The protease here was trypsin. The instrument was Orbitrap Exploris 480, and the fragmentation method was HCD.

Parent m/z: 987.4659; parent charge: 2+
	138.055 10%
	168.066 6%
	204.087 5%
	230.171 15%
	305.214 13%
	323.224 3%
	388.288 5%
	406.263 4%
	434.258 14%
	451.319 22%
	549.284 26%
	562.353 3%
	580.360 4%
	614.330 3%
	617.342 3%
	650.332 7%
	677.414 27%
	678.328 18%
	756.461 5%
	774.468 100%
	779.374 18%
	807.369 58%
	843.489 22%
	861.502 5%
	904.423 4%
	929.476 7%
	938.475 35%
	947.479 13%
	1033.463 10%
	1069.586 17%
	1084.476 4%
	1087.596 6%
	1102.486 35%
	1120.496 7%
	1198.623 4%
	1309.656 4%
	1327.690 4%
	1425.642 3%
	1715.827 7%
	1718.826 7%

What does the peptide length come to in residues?
11 residues in total.

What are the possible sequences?
[+304.2071]-EDEEPES[+79.9663]PPEK[+304.2071]
Certainty: almost certain

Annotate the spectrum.
774.468 is y4 | 807.369 is b4 | 938.475 is precursor-H3PO4^2 | 1102.486 is b7-H3PO4 | 677.414 is y3 | 549.284 is b2 | 451.319 is y1 | 843.489 is y5-H3PO4 | 779.374 is a4 | 678.328 is b3 | 1069.586 is y7-H3PO4 | 434.258 is b1 | 305.214 is tag ion | 1033.463 is b6 | 650.332 is a3 | 756.461 is y4-H2O | 406.263 is a1 | 580.360 is y2 | 904.423 is b5 | 1198.623 is y8-H3PO4 | 562.353 is y2-H2O | 1425.642 is y9

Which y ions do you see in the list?
y1, y2, y3, y4 and y9.

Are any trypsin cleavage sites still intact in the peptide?
Zero.